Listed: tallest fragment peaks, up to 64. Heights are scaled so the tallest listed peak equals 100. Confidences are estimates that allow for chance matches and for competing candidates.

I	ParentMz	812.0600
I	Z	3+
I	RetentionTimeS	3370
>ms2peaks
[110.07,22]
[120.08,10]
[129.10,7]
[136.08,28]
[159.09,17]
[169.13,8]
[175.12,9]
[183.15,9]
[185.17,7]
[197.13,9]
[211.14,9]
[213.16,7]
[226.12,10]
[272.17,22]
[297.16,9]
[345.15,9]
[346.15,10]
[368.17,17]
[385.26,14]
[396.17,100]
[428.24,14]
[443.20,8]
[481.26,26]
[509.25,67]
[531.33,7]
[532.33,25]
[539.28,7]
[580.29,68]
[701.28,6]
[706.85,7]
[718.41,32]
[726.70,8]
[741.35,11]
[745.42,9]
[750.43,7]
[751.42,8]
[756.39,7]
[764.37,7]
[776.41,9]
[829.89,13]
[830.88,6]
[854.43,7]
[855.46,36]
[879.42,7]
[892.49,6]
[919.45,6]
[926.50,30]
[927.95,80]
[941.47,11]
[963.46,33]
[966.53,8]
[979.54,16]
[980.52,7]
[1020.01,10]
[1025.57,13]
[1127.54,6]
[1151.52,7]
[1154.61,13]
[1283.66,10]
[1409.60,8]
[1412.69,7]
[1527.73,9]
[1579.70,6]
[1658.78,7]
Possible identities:
#1 (-17.03)-QFHLAPVMDEEEVAHWFLPR - 99%
Mods: cyclisation to pyroglutamate on the N-terminus | Chemical formula: C114H160N28O30S | Explained intensity: 79% | Protein: Glycylpeptide N-tetradecanoyltransferase 2 (NMT2, O60551) | Protein positions: 361-380 | Protein's organism: Homo sapiens | Precursor neutral mass: 2433.158 Da
Annotated peaks:
immonium H: 110.07
immonium F: 120.08
immonium W: 159.09
internal-PV-28: 169.13
y1: 175.12
internal-LP-28: 183.15
internal-PV: 197.13
internal-LP: 211.14
y2: 272.17
a3: 368.17
y3: 385.26
b3: 396.17
y6^2: 428.24
internal-PVMD: 443.20
a4: 481.26
b4: 509.25
y4: 532.33
b5: 580.29
internal-PVMDEE: 701.28
y11^2: 706.85
y5: 718.41
y12^2: 764.37
b7: 776.41
y13^2: 829.89
y6: 855.46
y14^2: 879.42
y15-17^2: 919.45
y7: 926.50
y15^2: 927.95
y16^2: 963.46
y17^2: 1020.01
y8: 1025.57
b10: 1151.52
y9: 1154.61
y10: 1283.66
b12: 1409.60
y11: 1412.69
y12: 1527.73
b14: 1579.70
y13: 1658.78

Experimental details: Taxon: Homo sapiens. The proteins were cleaved with trypsin. The experiment used HCD for fragmentation.